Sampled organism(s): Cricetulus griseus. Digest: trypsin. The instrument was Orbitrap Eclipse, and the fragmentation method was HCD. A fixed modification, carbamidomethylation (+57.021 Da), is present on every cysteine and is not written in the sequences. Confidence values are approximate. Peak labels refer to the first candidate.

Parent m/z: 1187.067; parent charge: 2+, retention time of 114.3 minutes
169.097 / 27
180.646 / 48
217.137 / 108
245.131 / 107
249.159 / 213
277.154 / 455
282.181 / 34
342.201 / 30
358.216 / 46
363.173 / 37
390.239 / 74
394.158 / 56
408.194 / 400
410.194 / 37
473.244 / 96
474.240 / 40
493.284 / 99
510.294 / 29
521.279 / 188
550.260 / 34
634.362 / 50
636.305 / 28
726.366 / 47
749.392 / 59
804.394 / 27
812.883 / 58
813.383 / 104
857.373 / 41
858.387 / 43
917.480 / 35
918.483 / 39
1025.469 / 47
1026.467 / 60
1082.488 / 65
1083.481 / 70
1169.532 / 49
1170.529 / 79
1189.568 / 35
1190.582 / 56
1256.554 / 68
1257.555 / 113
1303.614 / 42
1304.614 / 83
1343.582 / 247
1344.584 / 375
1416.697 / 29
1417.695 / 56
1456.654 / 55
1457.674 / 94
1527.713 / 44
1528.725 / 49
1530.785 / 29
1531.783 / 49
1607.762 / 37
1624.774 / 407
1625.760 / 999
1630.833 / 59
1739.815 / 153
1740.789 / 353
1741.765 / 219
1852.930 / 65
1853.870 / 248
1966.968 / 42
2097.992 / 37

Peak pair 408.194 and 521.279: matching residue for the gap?
The gap is 113.085, which matches leucine or isoleucine (L/I), residue mass 113.084.

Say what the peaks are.
394.158	y3 +PYD
550.260	y4 +R
857.373	y7 +GSY
1025.469	y9 +PA
1082.488	y10 +G
1169.532	y11 +S
1256.554	y12 +S
1343.582	y13 +S
1456.654	y14 +I
1527.713	y15 +A
1624.774	y16 +P
812.883	y16++
277.154	b2 +YI
408.194	b3 +M
521.279	b4 +I
634.362	b5 +L
749.392	b6 +D
917.480	b8 +PA
249.159	a2
493.284	a4
282.181	PAI internal
342.201	ILD internal
358.216	IMI internal
473.244	MILD internal
813.383	y16++ iso1
918.483	b8 iso1
1026.467	y9 iso1
1344.584	y13 iso1
1528.725	y15 iso1

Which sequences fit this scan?
YIMILDPAISSSGPAGSYRPYD
Reliability: 99%

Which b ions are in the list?
b2, b3, b4, b5, b6 and b8.